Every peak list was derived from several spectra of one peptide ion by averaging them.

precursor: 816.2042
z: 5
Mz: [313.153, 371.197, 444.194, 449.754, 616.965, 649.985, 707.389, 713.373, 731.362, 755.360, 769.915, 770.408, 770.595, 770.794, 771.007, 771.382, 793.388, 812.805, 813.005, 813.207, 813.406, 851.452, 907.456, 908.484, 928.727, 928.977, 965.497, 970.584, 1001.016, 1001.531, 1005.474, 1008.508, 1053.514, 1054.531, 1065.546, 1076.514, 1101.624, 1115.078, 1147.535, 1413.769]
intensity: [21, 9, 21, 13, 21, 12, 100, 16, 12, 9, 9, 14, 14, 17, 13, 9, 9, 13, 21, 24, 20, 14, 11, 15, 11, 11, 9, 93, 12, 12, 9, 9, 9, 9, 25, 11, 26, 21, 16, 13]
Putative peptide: NDHESGTDRLVEVMHKVEADIYINLQGDEPMIRPR (0.60) / something else (0.40)
Annotation:
- y7 2+, 449.754
- b16 3+, 616.965
- b17 3+, 649.985
- y12 2+, 713.373
- y13 2+, 769.915
- y13 2+ isotope, 770.408
- precursor-NH3 5+, 812.805
- precursor-NH3 5+ isotope, 813.005
- precursor-NH3 5+ 2nd isotope, 813.207
- precursor-NH3 5+ 3rd isotope, 813.406
- y14 2+, 851.452
- y16 2+, 965.497
- y17 2+, 1001.016
- y17 2+ isotope, 1001.531
- y9-NH3, 1053.514
- y9-NH3 isotope, 1054.531
- y18 2+, 1065.546
- y19 2+, 1115.078

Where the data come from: Taxonomy: Escherichia coli. The peptide ions were fragmented by HCD.